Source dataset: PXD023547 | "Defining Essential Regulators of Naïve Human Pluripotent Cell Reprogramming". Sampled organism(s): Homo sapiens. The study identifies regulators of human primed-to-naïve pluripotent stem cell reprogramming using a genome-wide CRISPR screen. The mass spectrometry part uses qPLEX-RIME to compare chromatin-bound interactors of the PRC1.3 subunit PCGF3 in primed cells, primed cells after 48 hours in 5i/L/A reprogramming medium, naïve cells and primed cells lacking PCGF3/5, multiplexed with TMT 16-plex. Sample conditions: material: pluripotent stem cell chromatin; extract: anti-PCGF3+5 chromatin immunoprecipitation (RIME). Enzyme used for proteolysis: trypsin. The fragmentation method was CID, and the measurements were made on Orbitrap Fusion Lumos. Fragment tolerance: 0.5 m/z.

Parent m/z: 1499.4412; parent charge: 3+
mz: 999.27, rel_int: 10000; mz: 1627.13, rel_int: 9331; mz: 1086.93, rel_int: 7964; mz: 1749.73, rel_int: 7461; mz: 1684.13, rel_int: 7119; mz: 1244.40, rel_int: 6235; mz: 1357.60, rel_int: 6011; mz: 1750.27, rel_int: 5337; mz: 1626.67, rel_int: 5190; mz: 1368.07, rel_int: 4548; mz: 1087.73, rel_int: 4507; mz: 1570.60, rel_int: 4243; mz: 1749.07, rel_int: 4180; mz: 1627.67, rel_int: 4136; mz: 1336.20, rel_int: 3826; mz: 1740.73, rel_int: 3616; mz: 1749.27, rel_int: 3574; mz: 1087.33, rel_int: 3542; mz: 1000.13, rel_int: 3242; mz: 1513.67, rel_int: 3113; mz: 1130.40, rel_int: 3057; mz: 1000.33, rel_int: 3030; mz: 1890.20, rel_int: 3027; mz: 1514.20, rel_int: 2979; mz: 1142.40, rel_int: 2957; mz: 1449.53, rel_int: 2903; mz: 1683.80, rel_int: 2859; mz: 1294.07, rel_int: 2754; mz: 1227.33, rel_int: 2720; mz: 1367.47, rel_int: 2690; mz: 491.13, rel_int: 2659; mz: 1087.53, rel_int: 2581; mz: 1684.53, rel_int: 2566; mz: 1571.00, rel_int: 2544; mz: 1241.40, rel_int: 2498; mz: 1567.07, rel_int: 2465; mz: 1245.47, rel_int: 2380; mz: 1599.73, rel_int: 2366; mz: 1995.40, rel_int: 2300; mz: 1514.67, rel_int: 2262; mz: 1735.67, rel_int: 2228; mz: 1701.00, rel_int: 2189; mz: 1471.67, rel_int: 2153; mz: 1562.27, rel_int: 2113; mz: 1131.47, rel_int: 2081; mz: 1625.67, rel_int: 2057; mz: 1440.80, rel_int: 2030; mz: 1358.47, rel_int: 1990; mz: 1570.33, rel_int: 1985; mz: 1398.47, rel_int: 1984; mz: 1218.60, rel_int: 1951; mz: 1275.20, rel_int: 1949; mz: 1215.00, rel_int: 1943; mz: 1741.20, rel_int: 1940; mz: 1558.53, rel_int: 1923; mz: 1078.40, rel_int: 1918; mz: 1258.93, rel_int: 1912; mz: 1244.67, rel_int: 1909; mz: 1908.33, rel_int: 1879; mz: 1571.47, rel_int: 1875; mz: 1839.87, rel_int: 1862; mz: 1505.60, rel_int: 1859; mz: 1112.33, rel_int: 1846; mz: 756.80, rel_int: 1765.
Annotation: b2+ (491.13), b8++ (756.80), y8+ (999.27), y8+ isotope (1000.13), b11++ (1086.93), y9-H2O+ (1112.33), y9+ (1130.40), y9+ isotope (1131.47), b13++ (1215.00), y10-NH3+ or y25+++ (1227.33), y10+ (1244.40), b14++ (1258.93), b15++ (1294.07), y28+++ (1336.20), y11+ (1357.60), y11+ isotope (1358.47), b16++ (1368.07), b17++ (1449.53), b18++ (1513.67), y23++ (1567.07), b19++ (1570.60), y13+ (1599.73), b9+ (1625.67), b20++ (1627.13), b21++ (1684.13), b22++ (1749.73), y25++ (1839.87)
Candidates, best first: {"[+304.2071]-ADAQQNK[+304.2071]FNK[+304.2071]DQQSAFYEILNMPNLNEEQR": "99%"}
Modifications: a TMTpro tag on the N-terminus, a TMTpro tag on K7 and a TMTpro tag on K10
Bonds covered: 16 of 29
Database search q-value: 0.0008
Observed mass: 4495.302 Da